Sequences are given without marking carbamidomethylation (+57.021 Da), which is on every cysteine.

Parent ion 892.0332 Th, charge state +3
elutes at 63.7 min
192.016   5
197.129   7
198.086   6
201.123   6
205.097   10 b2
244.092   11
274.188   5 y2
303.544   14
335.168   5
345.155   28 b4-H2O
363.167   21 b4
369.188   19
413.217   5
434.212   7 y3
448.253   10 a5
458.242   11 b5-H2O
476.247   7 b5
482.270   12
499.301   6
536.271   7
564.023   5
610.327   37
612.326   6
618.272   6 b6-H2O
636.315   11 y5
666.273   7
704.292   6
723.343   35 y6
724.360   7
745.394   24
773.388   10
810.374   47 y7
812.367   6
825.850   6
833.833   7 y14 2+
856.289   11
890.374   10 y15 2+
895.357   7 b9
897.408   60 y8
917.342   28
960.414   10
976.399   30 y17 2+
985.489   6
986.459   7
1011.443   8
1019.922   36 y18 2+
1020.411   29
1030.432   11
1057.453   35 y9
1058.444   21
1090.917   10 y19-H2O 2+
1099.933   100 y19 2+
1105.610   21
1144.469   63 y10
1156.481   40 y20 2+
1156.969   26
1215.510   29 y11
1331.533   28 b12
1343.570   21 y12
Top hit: FGGTICSGDIWDQASCSSSTTCVR, carrying a sodium ion in place of a proton (+21.982 Da) at an undetermined site (90%)
Measured neutral mass: 2673.078 Da

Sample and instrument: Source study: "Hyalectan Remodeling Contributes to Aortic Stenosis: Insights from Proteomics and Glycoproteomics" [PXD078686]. Sample from Homo sapiens. Human aortic valve leaflets from heart transplant donors (controls) and from patients with calcific aortic valve disease, the latter split into noncalcified and calcified regions, were profiled by extracellular matrix proteomics to study hyalectan remodelling. This dataset holds the guanidine hydrochloride (core matrisome) extracts. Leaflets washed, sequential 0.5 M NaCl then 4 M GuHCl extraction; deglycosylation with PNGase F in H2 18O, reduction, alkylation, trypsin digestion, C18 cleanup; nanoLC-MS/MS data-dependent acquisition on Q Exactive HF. Recorded for this sample: material: aortic valve leaflet; extract: 4 M guanidine hydrochloride extract (core matrisome), deglycosylated. Cleaved with trypsin. The instrument in this experiment was Q Exactive HF; ions were fragmented by HCD.